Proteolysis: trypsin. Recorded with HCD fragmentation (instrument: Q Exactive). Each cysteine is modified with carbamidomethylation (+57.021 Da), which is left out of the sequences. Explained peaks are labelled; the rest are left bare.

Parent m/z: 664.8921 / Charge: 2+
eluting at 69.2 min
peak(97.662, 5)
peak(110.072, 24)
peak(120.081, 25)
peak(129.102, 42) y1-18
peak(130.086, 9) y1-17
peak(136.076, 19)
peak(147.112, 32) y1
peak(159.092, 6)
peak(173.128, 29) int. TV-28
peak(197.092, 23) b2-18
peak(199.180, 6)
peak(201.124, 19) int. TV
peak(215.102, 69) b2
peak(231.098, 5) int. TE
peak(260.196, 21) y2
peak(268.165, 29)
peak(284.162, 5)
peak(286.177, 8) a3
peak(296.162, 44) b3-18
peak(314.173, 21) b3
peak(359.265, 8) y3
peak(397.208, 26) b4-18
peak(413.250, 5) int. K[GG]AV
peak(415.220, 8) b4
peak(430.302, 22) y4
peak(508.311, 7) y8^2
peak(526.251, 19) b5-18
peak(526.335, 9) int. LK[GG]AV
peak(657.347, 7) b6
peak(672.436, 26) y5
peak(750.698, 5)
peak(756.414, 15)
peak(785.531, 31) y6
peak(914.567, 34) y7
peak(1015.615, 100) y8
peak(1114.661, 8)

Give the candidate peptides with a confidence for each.
[Acetyl]-ATVTELK[GG]AVLK (99%)

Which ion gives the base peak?
The ion at m/z 1015.615 is y8, corresponding to the last 8 residues (TELKAVLK), charge 1+.